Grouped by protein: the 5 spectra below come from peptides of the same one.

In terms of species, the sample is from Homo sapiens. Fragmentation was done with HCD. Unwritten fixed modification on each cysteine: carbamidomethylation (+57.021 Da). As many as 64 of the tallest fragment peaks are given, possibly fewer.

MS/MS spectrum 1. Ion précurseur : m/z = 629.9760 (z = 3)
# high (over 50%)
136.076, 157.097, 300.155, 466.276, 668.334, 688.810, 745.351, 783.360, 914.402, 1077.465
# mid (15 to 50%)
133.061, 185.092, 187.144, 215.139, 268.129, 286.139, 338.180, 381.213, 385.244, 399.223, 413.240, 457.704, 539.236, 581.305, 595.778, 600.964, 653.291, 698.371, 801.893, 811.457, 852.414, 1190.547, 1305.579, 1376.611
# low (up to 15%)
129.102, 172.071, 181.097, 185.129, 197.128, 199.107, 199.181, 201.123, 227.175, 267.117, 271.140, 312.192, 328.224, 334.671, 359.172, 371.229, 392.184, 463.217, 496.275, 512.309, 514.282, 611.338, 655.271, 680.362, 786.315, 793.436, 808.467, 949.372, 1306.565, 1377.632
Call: SPTLLADIYMDSDYRK
Confidence: 99%
Next best: none
Peaks accounted for:
| m/z | ion |
|---|---|
| 129.102 | y1-H2O |
| 136.076 | immonium Y |
| 157.097 | a2 |
| 181.097 | int. PT-H2O |
| 185.092 | b2 |
| 185.129 | int. LA |
| 187.144 | int. TL-CO |
| 197.128 | int. TL-H2O |
| 199.107 | int. PT |
| 199.181 | int. LL-CO |
| 215.139 | int. TL |
| 227.175 | int. LL |
| 268.129 | b3-H2O |
| 286.139 | b3 |
| 300.155 | int. LAD |
| 312.192 | int. PTL |
| 328.224 | int. TLL |
| 334.671 | y5(2+) |
| 371.229 | a4 |
| 381.213 | b4-H2O |
| 392.184 | y6(2+) |
| 399.223 | b4 |
| 413.240 | int. LLAD |
| 457.704 | y7(2+) |
| 463.217 | int. ADIY |
| 466.276 | y3 |
| 512.309 | b5 |
| 539.236 | y8(2+) |
| 581.305 | y4 |
| 595.778 | y9(2+) |
| 600.964 | y15(3+) |
| 611.338 | int. PTLLAD |
| 653.291 | y10(2+) |
| 668.334 | y5 |
| 680.362 | b7-H2O |
| 688.810 | y11(2+) |
| 698.371 | b7 |
| 745.351 | y12(2+) |
| 783.360 | y6 |
| 793.436 | b8-H2O |
| 801.893 | y13(2+) |
| 811.457 | b8 |
| 852.414 | y14(2+) |
| 914.402 | y7 |
| 1077.465 | y8 |
| 1190.547 | y9 |
| 1305.579 | y10 |
| 1376.611 | y11 |

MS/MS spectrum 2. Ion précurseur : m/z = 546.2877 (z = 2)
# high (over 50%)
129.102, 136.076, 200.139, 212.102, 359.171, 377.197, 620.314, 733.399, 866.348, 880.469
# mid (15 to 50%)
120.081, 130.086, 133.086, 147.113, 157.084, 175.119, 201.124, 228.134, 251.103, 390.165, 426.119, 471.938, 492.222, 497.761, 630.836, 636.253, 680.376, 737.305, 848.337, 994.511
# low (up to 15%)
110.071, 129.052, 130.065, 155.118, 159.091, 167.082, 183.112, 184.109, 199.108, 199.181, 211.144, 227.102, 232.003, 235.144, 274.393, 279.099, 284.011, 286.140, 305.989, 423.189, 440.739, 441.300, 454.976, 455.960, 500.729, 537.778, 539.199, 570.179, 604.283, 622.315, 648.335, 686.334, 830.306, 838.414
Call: PNFLKDMAR
Confidence: 99%
Next best: none
Peaks accounted for:
| m/z | ion |
|---|---|
| 120.081 | immonium F |
| 175.119 | y1 |
| 184.109 | a2 |
| 212.102 | b2 |
| 359.171 | b3 |
| 377.197 | y3 |
| 440.739 | y7(2+) |
| 492.222 | y4 |
| 497.761 | y8(2+) |
| 537.778 | p-NH3(2+) |
| 620.314 | y5 |
| 733.399 | y6 |
| 880.469 | y7 |
| 994.511 | y8 |

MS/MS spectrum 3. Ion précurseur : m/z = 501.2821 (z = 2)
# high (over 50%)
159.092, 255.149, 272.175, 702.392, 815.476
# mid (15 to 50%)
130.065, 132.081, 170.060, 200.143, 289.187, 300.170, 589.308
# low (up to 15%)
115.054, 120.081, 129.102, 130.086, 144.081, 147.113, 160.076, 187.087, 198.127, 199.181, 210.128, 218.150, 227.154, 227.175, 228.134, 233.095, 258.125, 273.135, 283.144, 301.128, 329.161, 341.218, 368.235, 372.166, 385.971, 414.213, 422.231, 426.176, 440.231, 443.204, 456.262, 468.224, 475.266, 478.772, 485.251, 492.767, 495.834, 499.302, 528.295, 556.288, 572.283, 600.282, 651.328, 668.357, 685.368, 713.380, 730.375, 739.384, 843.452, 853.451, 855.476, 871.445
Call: WLINWAAK
Confidence: 99%
Next best: none
Peaks accounted for:
| m/z | ion |
|---|---|
| 129.102 | y1-H2O |
| 130.086 | y1-NH3 |
| 147.113 | y1 |
| 159.092 | immonium W |
| 199.181 | int. LI-CO |
| 218.150 | y2 |
| 227.175 | int. LI |
| 228.134 | int. IN |
| 258.125 | int. WA |
| 272.175 | a2 |
| 273.135 | int. NW-CO |
| 289.187 | y3 |
| 300.170 | b2 |
| 301.128 | int. NW |
| 329.161 | int. WAA |
| 341.218 | int. LIN |
| 372.166 | int. NWA |
| 414.213 | int. INW |
| 443.204 | int. NWAA |
| 475.266 | y4 |
| 485.251 | int. INWA |
| 492.767 | p-NH3(2+) |
| 572.283 | y5-NH3 |
| 589.308 | y5 |
| 685.368 | y6-NH3 |
| 702.392 | y6 |
| 713.380 | b5 |
| 815.476 | y7 |

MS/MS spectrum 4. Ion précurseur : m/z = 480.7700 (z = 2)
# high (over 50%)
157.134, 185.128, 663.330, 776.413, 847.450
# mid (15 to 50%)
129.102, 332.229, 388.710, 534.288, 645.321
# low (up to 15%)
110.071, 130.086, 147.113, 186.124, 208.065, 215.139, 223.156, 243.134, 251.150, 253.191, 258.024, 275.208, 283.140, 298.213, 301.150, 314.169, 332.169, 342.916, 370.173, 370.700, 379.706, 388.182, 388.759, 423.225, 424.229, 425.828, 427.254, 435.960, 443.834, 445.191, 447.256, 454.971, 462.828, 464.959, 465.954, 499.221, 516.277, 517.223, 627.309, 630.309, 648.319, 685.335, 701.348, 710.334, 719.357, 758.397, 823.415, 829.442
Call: LAIESDGKK
Confidence: 99%
Next best: none
Peaks accounted for:
| m/z | ion |
|---|---|
| 129.102 | y1-H2O |
| 130.086 | y1-NH3 |
| 147.113 | y1 |
| 157.134 | a2 |
| 185.128 | b2 |
| 186.124 | int. GK |
| 215.139 | int. IE-CO |
| 243.134 | int. IE |
| 275.208 | y2 |
| 298.213 | b3 |
| 301.150 | int. DGK |
| 314.169 | int. AIE |
| 332.169 | y6(2+) |
| 332.229 | y3 |
| 379.706 | y7-H2O(2+) |
| 388.182 | int. SDGK |
| 388.710 | y7(2+) |
| 424.229 | y8(2+) |
| 427.254 | b4 |
| 445.191 | int. IESD |
| 447.256 | y4 |
| 516.277 | y5-H2O |
| 534.288 | y5 |
| 645.321 | y6-H2O |
| 663.330 | y6 |
| 758.397 | y7-H2O |
| 776.413 | y7 |
| 829.442 | y8-H2O |
| 847.450 | y8 |

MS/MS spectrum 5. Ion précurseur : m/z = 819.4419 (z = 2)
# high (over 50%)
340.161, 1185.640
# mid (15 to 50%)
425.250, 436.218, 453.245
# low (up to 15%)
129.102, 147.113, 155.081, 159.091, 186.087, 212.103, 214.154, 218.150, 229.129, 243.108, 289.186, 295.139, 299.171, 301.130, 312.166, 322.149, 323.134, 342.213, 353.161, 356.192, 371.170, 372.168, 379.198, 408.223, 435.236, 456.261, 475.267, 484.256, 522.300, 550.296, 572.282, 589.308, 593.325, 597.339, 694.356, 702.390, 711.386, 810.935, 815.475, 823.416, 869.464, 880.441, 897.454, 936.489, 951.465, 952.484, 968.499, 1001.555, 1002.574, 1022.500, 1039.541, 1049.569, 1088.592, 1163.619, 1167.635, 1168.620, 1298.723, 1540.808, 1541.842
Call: PGGQIPSWLINWAAK
Confidence: 99%
Next best: none
Peaks accounted for:
| m/z | ion |
|---|---|
| 129.102 | y1-H2O |
| 147.113 | y1 |
| 155.081 | b2 |
| 159.091 | immonium W |
| 186.087 | int. GQ |
| 212.103 | b3 |
| 218.150 | y2 |
| 243.108 | int. GGQ |
| 289.186 | y3 |
| 299.171 | int. GQI |
| 301.130 | int. NW |
| 312.166 | a4 |
| 322.149 | b4-H2O |
| 323.134 | b4-NH3 |
| 340.161 | b4 |
| 353.161 | int. PSW-H2O |
| 356.192 | int. GGQI |
| 371.170 | int. PSW |
| 372.168 | int. NWA |
| 425.250 | a5 |
| 435.236 | b5-H2O |
| 436.218 | b5-NH3 |
| 453.245 | b5 |
| 475.267 | y4 |
| 484.256 | int. IPSW |
| 522.300 | a6 |
| 550.296 | b6 |
| 572.282 | y5-NH3 |
| 589.308 | y5 |
| 593.325 | y10(2+) |
| 597.339 | int. PSWLI |
| 702.390 | y6 |
| 711.386 | int. PSWLIN |
| 810.935 | p-NH3(2+) |
| 815.475 | y7 |
| 823.416 | b8 |
| 936.489 | b9 |
| 1001.555 | y8 |
| 1049.569 | b10 |
| 1088.592 | y9 |
| 1163.619 | b11 |
| 1167.635 | y10-H2O |
| 1168.620 | y10-NH3 |
| 1185.640 | y10 |
| 1298.723 | y11 |

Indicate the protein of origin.
Phosphatidylcholine transfer protein (PCTP, Q9UKL6).

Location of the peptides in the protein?
SPTLLADIYMDSDYRK (64-79), LAIESDGKK (159-167), PGGQIPSWLINWAAK (179-193), WLINWAAK (186-193), PNFLKDMAR (197-205).

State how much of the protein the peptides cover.
Out of 214 residues, 49; that is 23%.